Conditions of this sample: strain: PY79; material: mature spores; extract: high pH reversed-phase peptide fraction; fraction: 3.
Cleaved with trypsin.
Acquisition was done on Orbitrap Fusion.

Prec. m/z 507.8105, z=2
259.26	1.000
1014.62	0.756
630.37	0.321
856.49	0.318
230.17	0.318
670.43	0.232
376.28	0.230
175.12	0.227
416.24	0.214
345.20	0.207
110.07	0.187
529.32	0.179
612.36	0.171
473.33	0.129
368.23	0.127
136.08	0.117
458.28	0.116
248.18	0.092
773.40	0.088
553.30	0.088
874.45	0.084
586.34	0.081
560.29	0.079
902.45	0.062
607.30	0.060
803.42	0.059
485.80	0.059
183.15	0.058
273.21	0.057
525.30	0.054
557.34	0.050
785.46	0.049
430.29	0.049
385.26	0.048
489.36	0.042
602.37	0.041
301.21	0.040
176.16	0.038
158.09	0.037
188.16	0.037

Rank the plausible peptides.
- (+229.16)-DIATPIR (0.99)

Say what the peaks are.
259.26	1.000 [?]
1014.62	0.756 [parent]
630.37	0.321 [b4]
856.49	0.318 [?]
230.17	0.318 [cleaved tag]
670.43	0.232 [y6]
376.28	0.230 [?]
175.12	0.227 [y1]
416.24	0.214 [?]
345.20	0.207 [b1]
110.07	0.187 [?]
529.32	0.179 [b3]
612.36	0.171 [b4-H2O]
473.33	0.129 [?]
368.23	0.127 [y3-NH3]
136.08	0.117 [?]
458.28	0.116 [b2]
248.18	0.092 [?]
773.40	0.088 [?]
553.30	0.088 [?]
874.45	0.084 [?]
586.34	0.081 [?]
560.29	0.079 [?]
902.45	0.062 [?]
607.30	0.060 [?]
803.42	0.059 [?]
485.80	0.059 [?]
183.15	0.058 [?]
273.21	0.057 [?]
525.30	0.054 [?]
557.34	0.050 [y5]
785.46	0.049 [?]
430.29	0.049 [a2]
385.26	0.048 [y3]
489.36	0.042 [?]
602.37	0.041 [a4]
301.21	0.040 [?]
176.16	0.038 [?]
158.09	0.037 [y1-NH3]
188.16	0.037 [?]

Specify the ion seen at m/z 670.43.
The ion y6 accounts for m/z 670.43: the last 6 residues (IATPIR), charge 1+.